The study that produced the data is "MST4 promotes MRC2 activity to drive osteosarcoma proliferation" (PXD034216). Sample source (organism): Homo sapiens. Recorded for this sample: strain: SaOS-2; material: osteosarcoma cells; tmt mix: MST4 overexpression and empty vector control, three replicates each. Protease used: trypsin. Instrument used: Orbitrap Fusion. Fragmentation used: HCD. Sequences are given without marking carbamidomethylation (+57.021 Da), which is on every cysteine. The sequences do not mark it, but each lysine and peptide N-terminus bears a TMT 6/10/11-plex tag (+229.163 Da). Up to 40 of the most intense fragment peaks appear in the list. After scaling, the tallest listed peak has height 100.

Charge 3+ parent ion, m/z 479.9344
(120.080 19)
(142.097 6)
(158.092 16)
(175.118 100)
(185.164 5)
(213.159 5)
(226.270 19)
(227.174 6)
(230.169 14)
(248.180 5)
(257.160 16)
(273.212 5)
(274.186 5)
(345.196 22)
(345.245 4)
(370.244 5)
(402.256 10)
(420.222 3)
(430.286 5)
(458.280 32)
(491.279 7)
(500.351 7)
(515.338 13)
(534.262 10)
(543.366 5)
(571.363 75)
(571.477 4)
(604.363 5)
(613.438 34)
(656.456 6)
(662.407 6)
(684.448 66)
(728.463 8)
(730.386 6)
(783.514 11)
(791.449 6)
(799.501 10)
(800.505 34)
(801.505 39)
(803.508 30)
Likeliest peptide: ATIFEINASSR (secure)
Calculated mass: 1436.7826 Da | Mass error: -0.9 ppm | Matched intensity: 30% | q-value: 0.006 | Protein match: ATP-dependent RNA helicase DDX54 (DDX54, Q8TDD1) | Position in protein: 573-583 | Protein's organism: Homo sapiens | Observed mass: 1436.781 Da
Assigned peaks:
m/z 175.118: y1
m/z 120.080: immonium F
m/z 158.092: y1-NH3
m/z 230.169: intact tag
m/z 515.338: b3
m/z 534.262: y5
m/z 402.256: b2
m/z 662.407: b4
m/z 791.449: b5
m/z 273.212: a1
m/z 420.222: y4